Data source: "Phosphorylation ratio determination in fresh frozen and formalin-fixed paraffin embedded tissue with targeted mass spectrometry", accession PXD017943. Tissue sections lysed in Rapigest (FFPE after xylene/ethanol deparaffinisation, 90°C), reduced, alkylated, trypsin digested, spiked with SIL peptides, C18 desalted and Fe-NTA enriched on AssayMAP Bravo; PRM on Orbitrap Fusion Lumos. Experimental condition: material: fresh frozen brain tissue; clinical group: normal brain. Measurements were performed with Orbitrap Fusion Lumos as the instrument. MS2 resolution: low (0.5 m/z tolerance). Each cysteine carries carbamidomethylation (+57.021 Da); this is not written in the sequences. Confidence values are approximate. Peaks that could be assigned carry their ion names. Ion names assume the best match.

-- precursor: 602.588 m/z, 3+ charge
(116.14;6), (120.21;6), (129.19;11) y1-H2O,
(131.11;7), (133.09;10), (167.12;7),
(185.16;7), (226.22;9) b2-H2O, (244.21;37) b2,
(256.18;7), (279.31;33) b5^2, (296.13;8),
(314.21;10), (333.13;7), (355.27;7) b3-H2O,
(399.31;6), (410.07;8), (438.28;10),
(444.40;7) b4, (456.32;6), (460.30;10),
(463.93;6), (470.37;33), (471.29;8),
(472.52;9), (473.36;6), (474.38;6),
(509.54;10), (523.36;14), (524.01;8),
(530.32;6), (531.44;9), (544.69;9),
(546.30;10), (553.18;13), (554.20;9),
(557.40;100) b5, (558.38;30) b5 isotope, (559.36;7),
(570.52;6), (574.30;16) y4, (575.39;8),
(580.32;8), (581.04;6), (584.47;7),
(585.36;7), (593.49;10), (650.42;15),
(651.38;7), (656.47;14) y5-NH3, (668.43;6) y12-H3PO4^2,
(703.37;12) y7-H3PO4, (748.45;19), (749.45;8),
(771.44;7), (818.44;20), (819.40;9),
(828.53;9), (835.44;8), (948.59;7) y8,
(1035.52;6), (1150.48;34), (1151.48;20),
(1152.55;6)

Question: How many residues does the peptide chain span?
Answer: A total of 15 residues.

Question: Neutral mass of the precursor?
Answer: Applying (m/z − 1.00728) × 3 yields 1804.742 Da.

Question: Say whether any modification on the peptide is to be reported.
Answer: Yes. The peptide carries the following: oxidation on M8, phosphorylation on S12 and oxidation on M13.

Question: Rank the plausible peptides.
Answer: DQEALWDM[Oxidation]GAVS[Phospho]M[Oxidation]LK [98%]

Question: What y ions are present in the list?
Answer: y4 and y8.

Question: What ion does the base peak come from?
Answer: m/z 557.40 is labelled b5, which refers to the first 5 residues (DQEAL), charge 1+.

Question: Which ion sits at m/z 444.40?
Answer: m/z 444.40 is assigned as b4, that is, the first 4 residues (DQEA), charge 1+.